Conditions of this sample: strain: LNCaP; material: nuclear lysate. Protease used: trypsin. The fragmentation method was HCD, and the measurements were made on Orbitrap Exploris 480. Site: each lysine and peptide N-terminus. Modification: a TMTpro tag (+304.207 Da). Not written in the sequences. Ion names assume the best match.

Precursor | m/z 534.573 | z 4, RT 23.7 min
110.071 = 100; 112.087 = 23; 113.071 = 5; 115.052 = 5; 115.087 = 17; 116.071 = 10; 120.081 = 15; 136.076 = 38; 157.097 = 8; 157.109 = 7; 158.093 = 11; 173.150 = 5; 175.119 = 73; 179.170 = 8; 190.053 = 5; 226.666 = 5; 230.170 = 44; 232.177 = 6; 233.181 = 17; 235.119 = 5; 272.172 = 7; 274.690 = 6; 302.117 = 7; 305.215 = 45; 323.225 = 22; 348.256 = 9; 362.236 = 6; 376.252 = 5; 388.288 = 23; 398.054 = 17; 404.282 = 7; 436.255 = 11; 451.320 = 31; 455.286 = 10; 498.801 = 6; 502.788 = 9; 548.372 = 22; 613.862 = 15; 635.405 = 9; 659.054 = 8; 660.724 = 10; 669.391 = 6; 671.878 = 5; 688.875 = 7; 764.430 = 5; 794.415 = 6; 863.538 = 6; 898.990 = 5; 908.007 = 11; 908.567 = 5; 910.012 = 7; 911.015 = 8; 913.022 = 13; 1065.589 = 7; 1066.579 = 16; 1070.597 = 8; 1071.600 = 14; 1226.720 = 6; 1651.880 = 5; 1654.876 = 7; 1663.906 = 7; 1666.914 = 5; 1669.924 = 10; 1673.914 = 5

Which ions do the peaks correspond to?
175.119 y1 +R, 863.538 y5, 1226.720 y8 +SLY, 613.862 y8++, 362.236 b1 +G, 455.286 b3++ +KD, 498.801 b4++ +S, 157.109 y1-H2O, 158.093 y1-NH3, 112.087 imm(R-NH3), 136.076 imm(Y), 305.215 whole tag

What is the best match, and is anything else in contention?
GKDSLYAQGKR (confident, 99%)